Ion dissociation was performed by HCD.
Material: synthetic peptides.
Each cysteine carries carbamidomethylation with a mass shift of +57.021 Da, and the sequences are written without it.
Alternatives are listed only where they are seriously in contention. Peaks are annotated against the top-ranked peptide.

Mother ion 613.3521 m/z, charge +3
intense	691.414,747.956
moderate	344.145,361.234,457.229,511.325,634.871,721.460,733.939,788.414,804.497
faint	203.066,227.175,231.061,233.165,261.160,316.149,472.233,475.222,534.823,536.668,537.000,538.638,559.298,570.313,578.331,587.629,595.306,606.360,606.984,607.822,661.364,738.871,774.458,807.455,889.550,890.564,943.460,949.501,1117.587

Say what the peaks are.
203.066 -> a2 | 227.175 -> IL internal | 231.061 -> b2 | 316.149 -> a3 | 344.145 -> b3 | 361.234 -> y7^2+ | 457.229 -> b4 | 511.325 -> y5 | 536.668 -> y15^3+ | 537.000 -> y15^3+ 13C | 559.298 -> b10^2+ | 570.313 -> b5 | 578.331 -> y11^2+ | 607.822 -> b11^2+ | 634.871 -> y12^2+ | 691.414 -> y13^2+ | 721.460 -> y7 | 747.956 -> y14^2+ | 804.497 -> y15^2+ | 889.550 -> y9 | 949.501 -> b8 | 1117.587 -> b10

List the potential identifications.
{"DDILIIHEPAPLPGPLK": 0.99}